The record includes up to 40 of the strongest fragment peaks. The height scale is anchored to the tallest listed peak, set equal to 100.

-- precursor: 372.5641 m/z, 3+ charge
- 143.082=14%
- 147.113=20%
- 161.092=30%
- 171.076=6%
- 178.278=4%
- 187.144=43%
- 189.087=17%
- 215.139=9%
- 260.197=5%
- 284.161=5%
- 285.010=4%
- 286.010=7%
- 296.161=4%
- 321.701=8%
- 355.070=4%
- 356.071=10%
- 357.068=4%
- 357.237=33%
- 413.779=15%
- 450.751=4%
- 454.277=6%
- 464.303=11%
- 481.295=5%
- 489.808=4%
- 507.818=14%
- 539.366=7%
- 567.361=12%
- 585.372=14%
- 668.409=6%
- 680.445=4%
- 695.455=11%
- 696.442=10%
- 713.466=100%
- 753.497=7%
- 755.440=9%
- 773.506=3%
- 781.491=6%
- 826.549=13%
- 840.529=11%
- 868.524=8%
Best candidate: TSTLPRISLK
Reliability: high
Alternative assignments: none
Molecular formula: C49H90N14O15; Explained intensity: 70%; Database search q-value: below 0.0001; Species: Homo sapiens
Marked peaks: 713.47 (y6) | 187.14 (int(TL-CO)) | 357.24 (y6(2+)) | 161.09 (a2) | 147.11 (y1) | 189.09 (b2) | 413.78 (y7(2+)) | 507.82 (y9(2+)) | 826.55 (y7) | 567.36 (int(PRISL)) | 464.30 (y8(2+)) | 695.46 (y6-H2O) | 696.44 (y6-NH3) | 215.14 (int(TL)) | 454.28 (int(PRIS)) | 171.08 (b2-H2O) | 260.20 (y2)

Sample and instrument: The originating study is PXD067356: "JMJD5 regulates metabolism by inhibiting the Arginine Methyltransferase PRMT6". The study's record names Homo sapiens and Mus musculus. enzyme=trypsin. MS2 spectra: HCD, acquired on Orbitrap Fusion Lumos.